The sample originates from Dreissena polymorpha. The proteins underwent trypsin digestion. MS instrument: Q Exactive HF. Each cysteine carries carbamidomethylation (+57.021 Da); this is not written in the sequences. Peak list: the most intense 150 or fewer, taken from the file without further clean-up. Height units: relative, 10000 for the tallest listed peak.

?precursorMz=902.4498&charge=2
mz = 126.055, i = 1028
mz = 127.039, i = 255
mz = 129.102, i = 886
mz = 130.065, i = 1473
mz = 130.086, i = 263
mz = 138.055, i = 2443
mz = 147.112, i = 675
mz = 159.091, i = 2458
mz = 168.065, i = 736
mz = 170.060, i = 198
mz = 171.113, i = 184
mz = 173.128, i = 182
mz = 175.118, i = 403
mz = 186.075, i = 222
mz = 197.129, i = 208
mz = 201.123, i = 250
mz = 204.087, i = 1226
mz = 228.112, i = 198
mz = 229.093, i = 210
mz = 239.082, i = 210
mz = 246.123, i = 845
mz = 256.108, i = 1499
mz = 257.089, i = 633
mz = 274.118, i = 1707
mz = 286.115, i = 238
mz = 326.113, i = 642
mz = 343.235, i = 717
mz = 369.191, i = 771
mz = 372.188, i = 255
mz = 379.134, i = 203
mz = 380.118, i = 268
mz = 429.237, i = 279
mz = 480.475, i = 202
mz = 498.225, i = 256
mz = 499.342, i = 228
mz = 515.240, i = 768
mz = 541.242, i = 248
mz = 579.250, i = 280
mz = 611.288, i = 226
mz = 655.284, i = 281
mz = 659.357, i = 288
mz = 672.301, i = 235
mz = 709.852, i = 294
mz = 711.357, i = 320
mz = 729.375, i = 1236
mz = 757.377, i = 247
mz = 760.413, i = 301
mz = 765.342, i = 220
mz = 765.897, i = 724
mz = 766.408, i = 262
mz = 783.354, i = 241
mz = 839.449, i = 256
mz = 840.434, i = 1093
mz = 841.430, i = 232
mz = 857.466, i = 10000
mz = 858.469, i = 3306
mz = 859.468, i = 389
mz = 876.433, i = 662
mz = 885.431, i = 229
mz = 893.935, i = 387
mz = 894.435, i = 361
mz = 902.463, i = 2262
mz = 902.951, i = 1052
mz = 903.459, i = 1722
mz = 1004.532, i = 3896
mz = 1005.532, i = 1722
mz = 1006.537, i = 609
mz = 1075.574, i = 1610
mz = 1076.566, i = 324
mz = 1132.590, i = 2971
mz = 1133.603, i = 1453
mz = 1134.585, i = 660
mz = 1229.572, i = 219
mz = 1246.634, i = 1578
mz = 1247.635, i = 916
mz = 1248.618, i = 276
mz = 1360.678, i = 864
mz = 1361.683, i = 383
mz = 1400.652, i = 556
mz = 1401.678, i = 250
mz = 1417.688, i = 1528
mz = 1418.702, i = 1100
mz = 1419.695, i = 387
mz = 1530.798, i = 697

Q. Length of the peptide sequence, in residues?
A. Residue count: 16.

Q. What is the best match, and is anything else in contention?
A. WSLGNNGAFPTCRPVK
Chance of being right: 0.99

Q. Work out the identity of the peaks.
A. 147.112 (y1+) | 343.235 (y3+) | 499.342 (y4+) | 659.357 (y5+) | 760.413 (y6+) | 857.466 (y7+) | 1004.532 (y8+) | 1075.574 (y9+) | 1132.590 (y10+) | 1246.634 (y11+) | 1360.678 (y12+) | 1417.688 (y13+) | 1530.798 (y14+) | 765.897 (y14++) | 274.118 (b2+) | 672.301 (b6+) | 129.102 (y1-H2O+) | 130.086 (y1-NH3+) | 839.449 (y7-H2O+) | 840.434 (y7-NH3+) | 757.377 (y14-NH3++) | 256.108 (b2-H2O+) | 369.191 (b3-H2O+) | 541.242 (b5-NH3+) | 655.284 (b6-NH3+) | 246.123 (a2+) | 893.935 (parent-NH3++) | 171.113 (LG internal) | 173.128 (SL-CO internal) | 197.129 (PV internal) | 201.123 (SL internal) | 229.093 (NN internal) | 286.115 (GNN internal) | 372.188 (SLGN internal) | 515.240 (PTCR internal) | 711.357 (PTCRPV internal) | 159.091 (immonium W) | 858.469 (y7+ isotope) | 859.468 (y7+ 2nd isotope) | 894.435 (parent-NH3++ isotope) | 1005.532 (y8+ isotope) | 1006.537 (y8+ 2nd isotope) | 1133.603 (y10+ isotope) | 1247.635 (y11+ isotope) | 1361.683 (y12+ isotope) | 1418.702 (y13+ isotope) | 1419.695 (y13+ 2nd isotope)

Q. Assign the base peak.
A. That's y7+ at m/z 857.466, in other words the last 7 residues (PTCRPVK), charge 1+.